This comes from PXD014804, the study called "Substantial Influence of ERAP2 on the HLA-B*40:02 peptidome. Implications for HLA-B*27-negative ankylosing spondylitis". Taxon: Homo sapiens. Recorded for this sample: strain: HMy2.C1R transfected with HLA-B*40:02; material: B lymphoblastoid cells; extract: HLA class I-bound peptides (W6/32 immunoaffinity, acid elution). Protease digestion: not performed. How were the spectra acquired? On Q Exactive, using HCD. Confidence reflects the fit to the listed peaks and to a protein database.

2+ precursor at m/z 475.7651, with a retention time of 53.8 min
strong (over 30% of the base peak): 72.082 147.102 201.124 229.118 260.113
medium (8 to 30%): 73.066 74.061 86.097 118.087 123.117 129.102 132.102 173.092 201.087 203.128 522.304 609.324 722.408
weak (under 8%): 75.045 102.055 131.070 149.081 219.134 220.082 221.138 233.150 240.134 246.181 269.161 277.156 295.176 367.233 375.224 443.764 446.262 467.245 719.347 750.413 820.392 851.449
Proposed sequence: VELYAEKV
Confidence: almost certain, 99%
Other possibilities: none close
Formula: C44H71N9O14; Theoretical neutral mass: 949.5120 Da; Error: +3.8 ppm; Matched intensity: 38%; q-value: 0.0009
Fragment annotation: 72.082 [imm V]; 229.118 [b2]; 201.124 [a2]; 86.097 [imm L/I]; 722.408 [y6]; 609.324 [y5]; 118.087 [y1]; 246.181 [y2]; 446.262 [y4]; 102.055 [imm E]; 851.449 [y7]; 375.224 [y3]; 467.245 [precursor-NH3 2+]